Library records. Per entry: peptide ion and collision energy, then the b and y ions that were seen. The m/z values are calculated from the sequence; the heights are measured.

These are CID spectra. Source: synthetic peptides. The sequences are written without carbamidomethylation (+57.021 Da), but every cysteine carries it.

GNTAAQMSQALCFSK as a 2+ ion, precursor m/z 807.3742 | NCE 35
234.145 3 y2+
344.156 9 b4+
381.213 25 y3+
415.194 6 b5+
470.731 6 y8++
536.252 6 y9++
541.244 94 y4+
543.252 19 b6+
600.281 6 y10++
635.800 16 y11++
654.328 41 y5+
671.318 16 y12++
674.293 22 b7+
721.842 34 y13++
725.365 56 y6+
761.325 19 b8+
778.863 28 y14++
853.424 25 y7+
889.383 16 b9+
940.456 100 y8+
960.420 19 b10+
1071.496 72 y9+
1073.504 47 b11+
1199.555 50 y10+
1233.535 22 b12+
1270.592 41 y11+
1341.629 16 y12+
1380.604 16 b13+
1467.635 22 b14+

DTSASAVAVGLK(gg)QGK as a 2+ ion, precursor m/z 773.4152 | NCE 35
304.114 1 b3+
332.193 6 y3+
375.151 1 b4+
462.183 2 b5+
507.309 1 y9++
533.220 10 b6+
542.827 2 y10++
574.331 21 y4+
586.343 7 y11++
607.822 2 b12++
621.862 3 y12++
632.289 15 b7+
665.378 8 y13++
671.852 1 b13++
687.415 14 y5+
700.362 2 b14++
703.326 19 b8+
715.902 16 y14++
744.436 100 y6+
802.394 17 b9+
843.505 36 y7+
859.416 6 b10+
914.542 61 y8+
972.500 5 b11+
1013.610 27 y9+
1084.647 10 y10+
1171.679 10 y11+
1214.638 5 b12+
1242.716 1 y12+
1342.696 5 b13+
1399.718 2 b14+

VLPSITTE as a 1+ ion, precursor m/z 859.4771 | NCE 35
397.245 2 b4+
463.240 2 y4+
510.329 8 b5+
611.376 14 b6+
647.325 100 y6+
712.424 10 b7+

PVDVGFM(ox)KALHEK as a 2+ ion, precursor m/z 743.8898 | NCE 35
276.155 6 y2+
312.155 21 b3+
363.219 1 y6++
411.224 9 b4+
413.214 13 y3+
436.737 2 y7++
445.726 1 b8++
468.245 6 b5+
481.244 3 b9++
510.271 2 y8++
526.298 11 y4+
537.786 2 b10++
538.781 2 y9++
588.316 29 y10++
597.336 23 y5+
606.316 9 b11++
615.314 21 b6+
645.829 21 y11++
670.837 37 b12++
695.363 9 y12++
725.430 100 y6+
762.349 4 b7+
872.466 7 y7+
890.444 4 b8+
961.481 4 b9+
1019.534 9 y8+
1074.565 12 b10+
1076.556 26 y9+
1175.624 8 y10+
1211.624 10 b11+
1290.651 4 y11+
1340.667 3 b12+

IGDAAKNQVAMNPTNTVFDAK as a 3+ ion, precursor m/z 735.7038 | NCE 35
218.150 3 y2+
286.140 2 b3+
333.177 5 y3+
357.177 3 b4+
428.214 8 b5+
449.243 6 b9++
480.245 14 y4+
484.762 15 b10++
496.756 45 y9++
550.282 26 b11++
553.777 22 y10++
556.309 4 b6+
579.314 6 y5+
607.303 72 b12++
619.298 15 y11++
654.816 7 y12++
655.830 10 b13++
670.352 3 b7+
680.361 8 y6+
704.350 5 y13++
706.354 5 b14++
763.375 4 b15++
794.404 11 y7+
798.410 7 b8+
813.899 3 b16++
825.401 2 y15++
863.433 7 b17++
889.449 7 y16++
895.452 10 y8+
897.479 16 b9+
924.967 4 y17++
936.967 7 b18++
960.486 4 y18++
968.516 24 b10+
992.505 100 y9+
994.481 27 b19++
1017.999 4 y19++
1029.999 7 b20++
1046.510 8 y20++
1099.556 15 b11+
1106.548 27 y10+
1213.599 15 b12+
1237.588 7 y11+
1308.625 4 y12+
1310.652 2 b13+

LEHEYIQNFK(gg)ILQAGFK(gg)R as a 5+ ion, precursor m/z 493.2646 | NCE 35
175.119 5 y1+
207.787 2 y4+++
209.132 2 y2++
231.466 2 y5+++
243.134 10 b2+
255.121 2 b4++
274.152 1 y6+++
282.666 12 y3++
311.177 17 y4++
311.847 6 y7+++
336.653 5 b5++
346.696 24 y5++
349.542 2 y8+++
380.193 11 b3+
393.195 8 b6++
410.725 10 y6++
417.257 25 y2+
430.254 14 y9+++
457.224 31 b7++
467.267 49 y7++
472.902 34 b10+++
479.277 36 y10+++
509.235 5 b4+
510.596 12 b11+++
514.246 17 b8++
517.291 12 y11+++
523.809 44 y8++
548.291 23 b12+++
559.978 14 y12+++
564.325 43 y3+
587.780 100 b9++
590.977 19 b13+++
597.672 19 y13+++
614.656 12 b14+++
621.347 47 y4+
633.664 14 b15+++
644.878 23 y9++
652.027 43 y14+++
672.299 22 b5+
682.686 10 b16+++
692.384 37 y5+
695.041 5 y15+++
708.849 18 b10++
718.412 5 y10++
740.727 2 y16+++
763.399 2 b17+++
765.391 27 b11++
775.434 5 y11++
783.741 3 y17+++
785.383 14 b6+
820.442 8 y6+
821.933 10 b12++
839.463 2 y12++
885.962 4 b13++
896.005 1 y13++
913.441 5 b7+
933.526 1 y7+
1027.484 3 b8+
1174.553 3 b9+

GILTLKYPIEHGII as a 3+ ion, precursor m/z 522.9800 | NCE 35
171.113 4 b2+
245.186 2 y2+
284.197 5 b3+
385.245 3 b4+
389.727 8 y7++
443.773 6 b8++
471.258 4 y8++
498.329 4 b5+
500.315 8 b9++
535.306 5 y9++
568.309 2 y5+
591.848 16 y10++
633.366 4 b11++
642.372 45 y11++
661.877 3 b12++
681.393 2 y6+
698.914 100 y12++
718.419 42 b13++
778.446 3 y7+
789.487 3 b7+

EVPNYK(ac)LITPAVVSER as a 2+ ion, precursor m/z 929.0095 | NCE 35
391.194 5 y3+
490.262 7 y4+
589.330 2 y5+
603.277 3 b5+
660.367 1 y6+
684.382 3 b12++
709.406 2 y12++
757.420 52 y7+
773.383 8 b6+
814.954 100 y14++
858.468 65 y8+
864.488 1 y15++
886.467 9 b7+
971.552 27 y9+
999.551 19 b8+
1084.636 26 y10+
1100.599 14 b9+
1254.742 11 y11+
1367.757 3 b12+
1417.805 2 y12+
1466.825 2 b13+